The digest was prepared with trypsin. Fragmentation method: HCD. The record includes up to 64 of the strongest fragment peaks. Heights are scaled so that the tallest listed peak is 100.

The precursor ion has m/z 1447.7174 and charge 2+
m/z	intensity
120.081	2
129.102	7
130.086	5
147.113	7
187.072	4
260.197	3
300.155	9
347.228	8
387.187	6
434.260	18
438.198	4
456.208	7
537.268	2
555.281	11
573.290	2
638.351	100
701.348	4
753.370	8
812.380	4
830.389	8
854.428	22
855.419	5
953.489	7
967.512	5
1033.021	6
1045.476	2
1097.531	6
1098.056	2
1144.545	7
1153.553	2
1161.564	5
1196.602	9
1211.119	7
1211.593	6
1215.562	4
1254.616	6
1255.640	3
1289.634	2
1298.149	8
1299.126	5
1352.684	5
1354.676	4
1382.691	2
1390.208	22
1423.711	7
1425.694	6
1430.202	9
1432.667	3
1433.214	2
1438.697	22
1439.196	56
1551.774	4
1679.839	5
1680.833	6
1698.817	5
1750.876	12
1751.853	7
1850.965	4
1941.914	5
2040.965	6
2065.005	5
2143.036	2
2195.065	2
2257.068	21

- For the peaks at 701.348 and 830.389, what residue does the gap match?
  Spacing 129.041 -> glutamate (E), residue mass 129.043.

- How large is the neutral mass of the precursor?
  2893.420 Da, where the mass equals 2 times (m/z − 1.00728).

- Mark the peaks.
  147.113 is y1; 260.197 is y2; 347.228 is y3; 434.260 is y4; 638.351 is y6; 753.370 is y7; 854.428 is y8; 953.489 is y9; 1196.602 is y11; 1352.684 is y12; 1423.711 is y13; 1551.774 is y14; 1679.839 is y15; 1750.876 is y16; 1033.021 is y19(2+); 1097.531 is y20(2+); 1161.564 is y21(2+); 1211.119 is y22(2+); 1254.616 is y23(2+); 1298.149 is y24(2+); 1354.676 is y25(2+); 1390.208 is y26(2+); 187.072 is b2; 300.155 is b3; 387.187 is b4; 573.290 is b6; 701.348 is b7; 830.389 is b8; 1045.476 is b10; 1144.545 is b11; 1215.562 is b12; 1698.817 is b16; 1941.914 is b18; 2257.068 is b21; 129.102 is y1-18; 130.086 is y1-17; 1289.634 is y24-17(2+); 456.208 is b5-18; 555.281 is b6-18; 812.380 is b8-18; 1680.833 is b16-18; 1438.697 is precursor-18(2+); 1439.196 is precursor-17(2+); 120.081 is immonium F

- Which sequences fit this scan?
    DALSSVQESQVAQQARGWVTDGFSSLK [99%]